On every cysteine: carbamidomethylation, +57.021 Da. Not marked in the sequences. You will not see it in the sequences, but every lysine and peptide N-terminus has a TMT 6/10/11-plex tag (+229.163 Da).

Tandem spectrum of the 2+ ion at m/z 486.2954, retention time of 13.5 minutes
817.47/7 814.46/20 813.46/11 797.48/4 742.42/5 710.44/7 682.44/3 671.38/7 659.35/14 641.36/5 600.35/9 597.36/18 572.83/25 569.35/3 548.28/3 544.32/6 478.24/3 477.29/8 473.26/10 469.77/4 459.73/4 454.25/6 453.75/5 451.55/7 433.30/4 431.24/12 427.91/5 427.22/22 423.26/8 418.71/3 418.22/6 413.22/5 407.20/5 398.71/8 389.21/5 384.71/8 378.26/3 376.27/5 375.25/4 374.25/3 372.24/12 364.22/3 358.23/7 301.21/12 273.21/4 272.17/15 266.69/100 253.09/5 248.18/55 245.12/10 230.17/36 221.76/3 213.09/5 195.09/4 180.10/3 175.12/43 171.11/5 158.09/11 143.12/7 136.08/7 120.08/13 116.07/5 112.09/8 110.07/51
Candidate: AAPAGISR (prob. 98%)
Mods: only the fixed ones
Molecular formula: C39[13C]4H75N12[15N]O12
Error: -0.0 ppm
Backbone bonds with an ion: 5 of 7
Neutral mass: 970.576 Da
Residues whose order the peaks leave open: P3-G5
Labelled peaks: [(112.09, "imm. R-NH3"), (158.09, "y1-NH3"), (175.12, "y1"), (230.17, "intact tag"), (245.12, "y2-NH3"), (273.21, "a1"), (301.21, "b1"), (372.24, "b2"), (477.29, "precursor-H2O++"), (597.36, "b5"), (600.35, "y6"), (671.38, "y7"), (682.44, "a6"), (710.44, "b6"), (797.48, "b7")]

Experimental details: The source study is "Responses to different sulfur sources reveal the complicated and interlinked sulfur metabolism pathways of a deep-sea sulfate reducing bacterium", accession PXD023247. The sample material stems from Oceanidesulfovibrio marinus. Sample details: run type: fraction series; strain: CS1; material: cells. Digested with trypsin. The mass spectrometer used was Q Exactive Plus, with HCD as the fragmentation method.